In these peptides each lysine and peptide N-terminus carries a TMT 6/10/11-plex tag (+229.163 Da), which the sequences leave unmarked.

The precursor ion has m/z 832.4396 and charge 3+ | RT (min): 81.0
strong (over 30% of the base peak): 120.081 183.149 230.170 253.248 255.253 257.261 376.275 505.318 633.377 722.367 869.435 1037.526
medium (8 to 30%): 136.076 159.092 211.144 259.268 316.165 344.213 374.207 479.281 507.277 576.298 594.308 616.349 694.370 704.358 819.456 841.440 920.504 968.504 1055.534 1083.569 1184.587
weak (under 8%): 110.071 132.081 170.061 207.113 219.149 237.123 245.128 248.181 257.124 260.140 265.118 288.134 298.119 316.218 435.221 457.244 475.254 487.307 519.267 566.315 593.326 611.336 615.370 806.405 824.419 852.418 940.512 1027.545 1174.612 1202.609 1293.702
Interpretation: NYSQFVSFPIYTWQEK
Probability: 0.99
PTMs: only the fixed ones; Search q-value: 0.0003; Residues whose order the peaks leave open: P9-I10
Assignments: 376.28 (y1+), 505.32 (y2+), 633.38 (y3+), 819.46 (y4+), 920.50 (y5+), 1083.57 (y6+), 1293.70 (y8+), 344.21 (b1+), 507.28 (b2+), 594.31 (b3+), 722.37 (b4+), 869.44 (b5+), 968.50 (b6+), 1055.53 (b7+), 1202.61 (b8+), 487.31 (y2-H2O+), 615.37 (y3-H2O+), 616.35 (y3-NH3+), 576.30 (b3-H2O+), 704.36 (b4-H2O+), 1037.53 (b7-H2O+), 1184.59 (b8-H2O+), 316.22 (a1+), 479.28 (a2+), 566.32 (a3+), 694.37 (a4+), 841.44 (a5+), 940.51 (a6+), 1027.55 (a7+), 1174.61 (a8+), 183.15 (int(PI-CO)), 211.14 (int(PI)), 237.12 (int(YT-CO)), 245.13 (int(FP)), 260.14 (int(TW-CO)), 265.12 (int(YT)), 288.13 (int(TW)), 374.21 (int(PIY)), 475.25 (int(PIYT)), 120.08 (F immonium), 136.08 (Y immonium), 159.09 (W immonium), 230.17 (intact tag)

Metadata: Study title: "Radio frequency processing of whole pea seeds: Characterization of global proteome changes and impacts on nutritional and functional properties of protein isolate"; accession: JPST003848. Sample: Lathyrus oleraceus subsp. oleraceus. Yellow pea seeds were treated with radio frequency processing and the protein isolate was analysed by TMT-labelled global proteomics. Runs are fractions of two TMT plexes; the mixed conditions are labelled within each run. Conditions of this sample: material: seed protein isolate. Enzyme used for proteolysis: trypsin. Acquired on Q Exactive.